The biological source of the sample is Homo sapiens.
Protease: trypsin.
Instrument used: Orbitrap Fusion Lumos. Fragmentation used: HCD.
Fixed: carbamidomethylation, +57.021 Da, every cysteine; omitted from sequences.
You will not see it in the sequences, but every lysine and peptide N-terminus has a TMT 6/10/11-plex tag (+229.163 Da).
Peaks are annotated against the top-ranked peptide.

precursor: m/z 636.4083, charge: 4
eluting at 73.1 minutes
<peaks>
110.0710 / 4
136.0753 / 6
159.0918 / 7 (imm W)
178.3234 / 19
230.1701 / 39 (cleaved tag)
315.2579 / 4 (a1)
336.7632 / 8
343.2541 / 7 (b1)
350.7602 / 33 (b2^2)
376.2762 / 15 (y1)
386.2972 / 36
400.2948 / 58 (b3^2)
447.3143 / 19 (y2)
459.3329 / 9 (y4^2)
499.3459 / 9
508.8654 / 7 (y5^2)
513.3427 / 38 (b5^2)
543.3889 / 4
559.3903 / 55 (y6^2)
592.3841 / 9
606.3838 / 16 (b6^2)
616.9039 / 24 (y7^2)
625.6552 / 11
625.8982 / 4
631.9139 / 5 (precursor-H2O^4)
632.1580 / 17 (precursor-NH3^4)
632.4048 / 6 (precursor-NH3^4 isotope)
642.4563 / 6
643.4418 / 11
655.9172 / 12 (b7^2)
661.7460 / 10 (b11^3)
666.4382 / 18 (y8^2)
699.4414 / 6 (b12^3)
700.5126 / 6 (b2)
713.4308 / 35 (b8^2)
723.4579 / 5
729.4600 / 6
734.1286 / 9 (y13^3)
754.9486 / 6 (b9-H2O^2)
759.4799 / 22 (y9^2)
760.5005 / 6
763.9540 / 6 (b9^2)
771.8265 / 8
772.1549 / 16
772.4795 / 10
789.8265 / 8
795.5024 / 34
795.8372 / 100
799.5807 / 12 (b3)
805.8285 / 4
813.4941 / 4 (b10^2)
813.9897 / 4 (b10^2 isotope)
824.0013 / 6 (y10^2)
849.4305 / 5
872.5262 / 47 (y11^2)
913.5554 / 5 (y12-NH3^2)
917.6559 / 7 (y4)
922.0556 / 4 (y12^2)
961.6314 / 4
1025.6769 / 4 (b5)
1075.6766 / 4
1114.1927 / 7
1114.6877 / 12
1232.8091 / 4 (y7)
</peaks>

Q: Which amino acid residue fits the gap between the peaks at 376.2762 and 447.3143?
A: Here the gap is 71.0381, a match for alanine (A) with its residue mass of 71.0371.

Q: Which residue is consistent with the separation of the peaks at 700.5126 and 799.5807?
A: The residue mass of valine (V) is 99.0684, which matches the gap of 99.0681.

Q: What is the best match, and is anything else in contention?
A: {"LKVPEWVDTVKLAK": 0.99}